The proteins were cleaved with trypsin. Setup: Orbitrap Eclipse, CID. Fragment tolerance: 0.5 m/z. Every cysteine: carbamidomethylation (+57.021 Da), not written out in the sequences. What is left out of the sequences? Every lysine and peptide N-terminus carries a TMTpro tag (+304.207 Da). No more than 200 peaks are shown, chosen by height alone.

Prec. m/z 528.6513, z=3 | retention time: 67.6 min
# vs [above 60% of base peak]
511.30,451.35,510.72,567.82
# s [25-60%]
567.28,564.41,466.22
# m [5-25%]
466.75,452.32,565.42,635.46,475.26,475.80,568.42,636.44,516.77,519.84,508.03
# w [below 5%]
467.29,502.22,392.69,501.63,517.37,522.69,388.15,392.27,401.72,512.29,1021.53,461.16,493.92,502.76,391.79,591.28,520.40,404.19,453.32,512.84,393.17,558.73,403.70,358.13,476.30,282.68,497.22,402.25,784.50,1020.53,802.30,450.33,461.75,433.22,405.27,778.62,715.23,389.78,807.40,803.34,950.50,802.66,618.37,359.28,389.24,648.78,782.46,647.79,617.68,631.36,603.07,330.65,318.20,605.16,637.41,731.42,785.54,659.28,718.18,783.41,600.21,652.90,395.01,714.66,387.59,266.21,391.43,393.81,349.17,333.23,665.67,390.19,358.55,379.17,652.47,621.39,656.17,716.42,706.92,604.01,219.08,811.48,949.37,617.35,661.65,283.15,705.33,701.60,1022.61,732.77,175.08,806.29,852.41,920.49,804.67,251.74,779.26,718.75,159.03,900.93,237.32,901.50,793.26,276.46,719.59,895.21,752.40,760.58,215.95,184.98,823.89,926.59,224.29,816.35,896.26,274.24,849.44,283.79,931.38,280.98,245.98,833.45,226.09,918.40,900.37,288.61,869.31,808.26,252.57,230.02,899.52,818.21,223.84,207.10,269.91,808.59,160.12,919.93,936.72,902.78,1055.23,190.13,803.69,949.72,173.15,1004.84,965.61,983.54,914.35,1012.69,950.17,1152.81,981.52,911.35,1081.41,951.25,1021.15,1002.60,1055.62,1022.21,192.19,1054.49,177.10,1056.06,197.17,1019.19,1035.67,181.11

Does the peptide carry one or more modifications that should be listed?
No modifications to list.

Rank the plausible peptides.
QAGPGSFALK - 99%

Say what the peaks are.
451.35 → y1
564.41 → y2
282.68 → y2++
635.46 → y3
391.79 → y4++
358.13 → b5++
802.30 → b6
401.72 → b6++
475.26 → b7++
1020.53 → b8
510.72 → b8++
567.82 → b9++
784.50 → b6-H2O
392.69 → b6-H2O++
466.22 → b7-H2O++
452.32 → y1 isotope
565.42 → y2 isotope
636.44 → y3 isotope
785.54 → b6-H2O isotope

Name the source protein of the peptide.
Cytochrome (KY5_6932, A0A291QJF7), residues 282 to 291.

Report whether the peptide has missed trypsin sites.
No site was missed.